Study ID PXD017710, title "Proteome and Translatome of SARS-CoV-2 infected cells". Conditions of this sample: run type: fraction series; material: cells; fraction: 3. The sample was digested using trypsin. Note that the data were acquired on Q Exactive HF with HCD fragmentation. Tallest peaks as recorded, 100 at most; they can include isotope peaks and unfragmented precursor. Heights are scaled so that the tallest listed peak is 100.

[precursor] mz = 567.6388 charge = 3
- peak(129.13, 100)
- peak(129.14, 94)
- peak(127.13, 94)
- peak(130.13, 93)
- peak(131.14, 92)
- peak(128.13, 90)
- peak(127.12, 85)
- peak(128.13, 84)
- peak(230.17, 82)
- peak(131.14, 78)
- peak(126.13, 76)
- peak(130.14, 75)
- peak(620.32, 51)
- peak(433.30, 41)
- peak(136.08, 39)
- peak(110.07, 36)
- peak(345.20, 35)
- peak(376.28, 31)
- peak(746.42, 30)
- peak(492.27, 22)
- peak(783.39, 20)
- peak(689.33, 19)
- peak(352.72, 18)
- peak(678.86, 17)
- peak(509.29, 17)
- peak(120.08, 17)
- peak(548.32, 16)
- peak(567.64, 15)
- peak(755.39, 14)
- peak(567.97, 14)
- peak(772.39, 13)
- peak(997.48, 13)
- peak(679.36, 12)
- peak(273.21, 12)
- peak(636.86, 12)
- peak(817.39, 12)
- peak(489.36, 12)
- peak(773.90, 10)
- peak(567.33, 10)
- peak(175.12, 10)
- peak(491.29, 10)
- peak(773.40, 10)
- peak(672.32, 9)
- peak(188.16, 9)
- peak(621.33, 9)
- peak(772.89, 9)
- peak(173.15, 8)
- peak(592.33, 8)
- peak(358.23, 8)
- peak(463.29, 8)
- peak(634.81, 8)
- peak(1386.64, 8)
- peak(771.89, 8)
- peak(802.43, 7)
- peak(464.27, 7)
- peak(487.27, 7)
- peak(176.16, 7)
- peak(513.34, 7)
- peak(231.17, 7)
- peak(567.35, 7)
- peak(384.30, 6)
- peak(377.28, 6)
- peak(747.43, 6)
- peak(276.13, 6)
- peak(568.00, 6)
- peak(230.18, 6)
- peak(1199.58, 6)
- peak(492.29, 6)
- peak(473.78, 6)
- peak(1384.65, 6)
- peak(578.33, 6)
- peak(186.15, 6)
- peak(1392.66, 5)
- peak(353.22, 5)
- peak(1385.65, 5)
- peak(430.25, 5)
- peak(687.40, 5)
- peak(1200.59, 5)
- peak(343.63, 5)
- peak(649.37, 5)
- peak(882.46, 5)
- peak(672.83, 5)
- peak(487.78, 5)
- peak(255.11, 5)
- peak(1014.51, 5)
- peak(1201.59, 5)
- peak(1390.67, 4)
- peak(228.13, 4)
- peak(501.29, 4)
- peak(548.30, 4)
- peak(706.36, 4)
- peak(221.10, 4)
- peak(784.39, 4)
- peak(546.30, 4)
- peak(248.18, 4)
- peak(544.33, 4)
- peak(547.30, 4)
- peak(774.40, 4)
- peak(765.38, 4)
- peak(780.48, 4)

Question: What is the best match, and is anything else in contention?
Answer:
1. [TMT6plex]-DFQYVDRDGK[TMT6plex] (0.99)

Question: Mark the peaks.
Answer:
m/z 376.28: y(1)
m/z 433.30: y(2)
m/z 548.32: y(3)
m/z 352.72: y(4)^2
m/z 678.86: y(9)^2
m/z 345.20: b(1)
m/z 492.27: b(2)
m/z 620.32: b(3)
m/z 783.39: b(4)
m/z 882.46: b(5)
m/z 997.48: b(6)
m/z 634.81: b(8)^2
m/z 687.40: y(4)-NH3
m/z 802.43: y(5)-NH3
m/z 765.38: b(4)-H2O
m/z 464.27: a(2)
m/z 592.33: a(3)
m/z 755.39: a(4)
m/z 567.64: parent^3
m/z 120.08: immonium F
m/z 136.08: immonium Y
m/z 230.17: tag ion
m/z 126.13: reporter
m/z 127.12: reporter
m/z 127.13: reporter
m/z 128.13: reporter
m/z 128.13: reporter
m/z 129.13: reporter
m/z 129.14: reporter
m/z 130.13: reporter
m/z 130.14: reporter
m/z 131.14: reporter
m/z 131.14: reporter
m/z 231.17: tag ion+i
m/z 353.22: y(4)^2+i
m/z 377.28: y(1)+i
m/z 567.97: parent^3+i
m/z 621.33: b(3)+i
m/z 679.36: y(9)^2+i
m/z 784.39: b(4)+i